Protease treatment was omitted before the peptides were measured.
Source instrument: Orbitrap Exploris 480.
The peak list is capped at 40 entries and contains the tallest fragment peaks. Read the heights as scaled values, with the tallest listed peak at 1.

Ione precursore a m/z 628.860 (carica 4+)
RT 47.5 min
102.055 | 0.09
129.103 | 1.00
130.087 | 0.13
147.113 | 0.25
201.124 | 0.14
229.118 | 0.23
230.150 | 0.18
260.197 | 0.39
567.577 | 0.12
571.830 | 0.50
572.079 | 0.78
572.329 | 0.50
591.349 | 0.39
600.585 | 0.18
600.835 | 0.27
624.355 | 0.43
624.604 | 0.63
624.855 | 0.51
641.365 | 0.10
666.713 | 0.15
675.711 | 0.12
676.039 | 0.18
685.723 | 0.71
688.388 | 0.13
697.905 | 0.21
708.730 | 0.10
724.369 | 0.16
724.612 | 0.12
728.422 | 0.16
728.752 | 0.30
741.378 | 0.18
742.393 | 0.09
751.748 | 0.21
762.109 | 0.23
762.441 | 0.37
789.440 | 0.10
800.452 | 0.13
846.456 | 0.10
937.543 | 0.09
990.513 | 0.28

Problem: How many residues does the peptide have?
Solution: Residue count: 24.

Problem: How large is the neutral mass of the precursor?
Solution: In daltons, 2511.411, from (m/z − 1.00728) × 4.

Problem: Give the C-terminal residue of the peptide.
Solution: Lysine [K].

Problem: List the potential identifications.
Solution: LDTKGPEIRTGLIKGSGTAEVELK (0.99)

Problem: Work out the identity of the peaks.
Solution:
* 102.055 = Imm-E
* 129.103 = y1-H2O
* 130.087 = y1-NH3
* 147.113 = y1
* 201.124 = a2
* 229.118 = b2
* 230.150 = int. TK
* 260.197 = y2
* 571.830 = y22^4
* 572.079 = y22^4 M+1
* 572.329 = y22^4 M+2
* 591.349 = y17^3
* 600.585 = y23^4
* 600.835 = y23^4 M+1
* 624.355 = precursor-H2O^4
* 624.604 = precursor-NH3^4
* 624.855 = precursor-NH3^4 M+1
* 641.365 = b12^2
* 666.713 = y19^3
* 675.711 = b20^3
* 685.723 = y20^3
* 688.388 = y6
* 697.905 = b13^2
* 708.730 = b21^3
* 728.422 = y21^3
* 728.752 = y21^3 M+1
* 741.378 = b7
* 751.748 = b22^3
* 762.109 = y22^3
* 762.441 = y22^3 M+1
* 789.440 = y7
* 800.452 = y23^3
* 846.456 = y8
* 990.513 = y10